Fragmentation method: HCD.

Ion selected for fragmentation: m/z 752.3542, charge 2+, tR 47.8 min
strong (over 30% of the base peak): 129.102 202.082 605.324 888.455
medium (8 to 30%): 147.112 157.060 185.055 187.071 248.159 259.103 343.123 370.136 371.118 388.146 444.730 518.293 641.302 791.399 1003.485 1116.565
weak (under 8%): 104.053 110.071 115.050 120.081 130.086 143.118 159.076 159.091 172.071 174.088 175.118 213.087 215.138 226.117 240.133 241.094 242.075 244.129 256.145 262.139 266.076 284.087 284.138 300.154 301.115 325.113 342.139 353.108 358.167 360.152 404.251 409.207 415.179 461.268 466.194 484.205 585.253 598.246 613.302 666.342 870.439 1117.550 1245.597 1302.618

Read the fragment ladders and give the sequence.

Precursor (2+) at m/z 752.3542: neutral mass 1502.694 Da.

Reading from the C-terminal end, the y series starts at water plus a proton (19.018):
y1 147.112: +128.094 = K
y2 248.159: +101.047 = T
y? 404.251: +156.092 = a gap that could be R, or G + V
y? 461.268: +57.017 = G
y? 518.293: +57.025 = G
y? 605.324: +87.031 = S
y? 791.399: +186.075 = W
y? 888.455: +97.056 = P
y? 1003.485: +115.030 = D
y? 1116.565: +113.080 = L/I
y? 1245.597: +129.032 = E
y? 1302.618: +57.021 = G
Delta mass, final y ion to intact peptide (MH+): 201.08 = a gap that could be N + S

b series read N-terminus first; origin at a proton (1.007):
b2 202.082: +201.075 = a gap that could be N + S
b3 259.103: +57.021 = G
b4 388.146: +129.043 = E

The steps fix [201.075 Da]GELDPWSGG[156.092 Da]TK, where a mass stands for residues that they leave open. Each L may be isoleucine.

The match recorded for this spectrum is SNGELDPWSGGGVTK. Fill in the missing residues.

201.075 Da is SN, whose residues add up to 201.075.
156.092 Da is GV, whose residues add up to 156.090.
Its calculated mass is 1502.700 Da, and the precursor gives 1502.694.

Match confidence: confident, 99%
Peak labels:
147.112  y1
248.159  y2
404.251  y4
461.268  y5
518.293  y6
605.324  y7
791.399  y8
888.455  y9
444.730  y9²⁺
1003.485  y10
1116.565  y11
1245.597  y12
1302.618  y13
202.082  b2
259.103  b3
388.146  b4
129.102  y1-H2O
130.086  y1-NH3
870.439  y9-H2O
185.055  b2-NH3
241.094  b3-H2O
242.075  b3-NH3
370.136  b4-H2O
371.118  b4-NH3
484.205  b5-NH3
598.246  b6-H2O
174.088  a2
360.152  a4
115.050  int(GG)
159.076  int(GE-CO)
172.071  int(NG)
187.071  int(GE)
213.087  int(DP)
256.145  int(PW-CO)
284.138  int(PW)
300.154  int(GEL)
301.115  int(NGE)
415.179  int(GELD)
159.091  Imm-W